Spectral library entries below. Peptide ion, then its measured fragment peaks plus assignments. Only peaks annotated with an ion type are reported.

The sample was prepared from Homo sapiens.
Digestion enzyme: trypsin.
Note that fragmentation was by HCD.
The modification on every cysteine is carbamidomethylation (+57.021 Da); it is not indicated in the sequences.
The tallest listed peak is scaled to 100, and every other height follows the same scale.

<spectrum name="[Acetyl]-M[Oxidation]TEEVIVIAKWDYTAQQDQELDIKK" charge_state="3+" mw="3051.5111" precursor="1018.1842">
<ions>
<peak mz="129.103" intensity="56" annotation="y1-H2O"/>
<peak mz="130.087" intensity="8" annotation="y1-NH3"/>
<peak mz="136.076" intensity="25" annotation="imm Y"/>
<peak mz="147.114" intensity="24" annotation="y1"/>
<peak mz="185.166" intensity="14" annotation="int(VI-CO)"/>
<peak mz="190.054" intensity="100" annotation="b1"/>
<peak mz="200.141" intensity="7" annotation="int(AK)"/>
<peak mz="213.088" intensity="16" annotation="int(TE-H2O)"/>
<peak mz="213.160" intensity="9" annotation="int(VI)"/>
<peak mz="227.104" intensity="7" annotation="b2-CH4SO"/>
<peak mz="231.099" intensity="29" annotation="int(TE)"/>
<peak mz="242.187" intensity="6" annotation="int(IK)"/>
<peak mz="259.093" intensity="9" annotation="int(EE)"/>
<peak mz="273.091" intensity="7" annotation="b2-H2O"/>
<peak mz="275.208" intensity="28" annotation="y2"/>
<peak mz="291.101" intensity="29" annotation="b2"/>
<peak mz="360.142" intensity="70" annotation="int(TEE)"/>
<peak mz="388.294" intensity="32" annotation="y3"/>
<peak mz="402.134" intensity="54" annotation="b3-H2O"/>
<peak mz="420.145" intensity="37" annotation="b3"/>
<peak mz="459.212" intensity="22" annotation="int(TEEV)"/>
<peak mz="485.193" intensity="8" annotation="b4-CH4SO"/>
<peak mz="503.322" intensity="20" annotation="y4"/>
<peak mz="531.177" intensity="67" annotation="b4-H2O"/>
<peak mz="549.189" intensity="66" annotation="b4"/>
<peak mz="584.256" intensity="19" annotation="b5-CH4SO"/>
<peak mz="614.326" intensity="6" annotation="y10-NH3^2+"/>
<peak mz="616.406" intensity="18" annotation="y5"/>
<peak mz="630.250" intensity="24" annotation="b5-H2O"/>
<peak mz="648.256" intensity="72" annotation="b5"/>
<peak mz="708.870" intensity="7" annotation="y12^2+"/>
<peak mz="761.339" intensity="41" annotation="b6"/>
<peak mz="860.416" intensity="36" annotation="b7"/>
<peak mz="873.505" intensity="27" annotation="y7"/>
<peak mz="940.964" intensity="21" annotation="y15^2+"/>
<peak mz="955.169" intensity="8" annotation="y24^3+"/>
<peak mz="973.505" intensity="7" annotation="b8"/>
<peak mz="988.523" intensity="35" annotation="y8"/>
<peak mz="996.850" intensity="15" annotation="precursor-CH4SO^3+"/>
<peak mz="1005.004" intensity="19" annotation="y16^2+"/>
<peak mz="1005.500" intensity="32" annotation="y16^2+ 13C"/>
<peak mz="1012.504" intensity="6" annotation="precursor-NH3^3+"/>
<peak mz="1040.532" intensity="29" annotation="y17^2+"/>
<peak mz="1097.077" intensity="38" annotation="y18^2+"/>
<peak mz="1098.585" intensity="27" annotation="y9-H2O"/>
<peak mz="1116.576" intensity="28" annotation="y9"/>
<peak mz="1146.601" intensity="67" annotation="y19^2+"/>
<peak mz="1194.649" intensity="14" annotation="y20-NH3^2+"/>
<peak mz="1203.154" intensity="59" annotation="y20^2+"/>
<peak mz="1227.637" intensity="15" annotation="y10-NH3"/>
<peak mz="1244.649" intensity="22" annotation="y10"/>
<peak mz="1252.696" intensity="26" annotation="y21^2+"/>
<peak mz="1315.685" intensity="24" annotation="y11"/>
<peak mz="1317.198" intensity="35" annotation="y22^2+"/>
<peak mz="1381.713" intensity="15" annotation="y23^2+"/>
<peak mz="1416.745" intensity="8" annotation="y12"/>
<peak mz="1432.245" intensity="19" annotation="y24^2+"/>
<peak mz="1473.731" intensity="15" annotation="b12"/>
<peak mz="1579.808" intensity="8" annotation="y13"/>
<peak mz="1580.815" intensity="14" annotation="y13 13C"/>
<peak mz="1694.819" intensity="17" annotation="y14"/>
<peak mz="1880.902" intensity="20" annotation="y15"/>
</ions>
</spectrum>
Estimated confidence: 0.99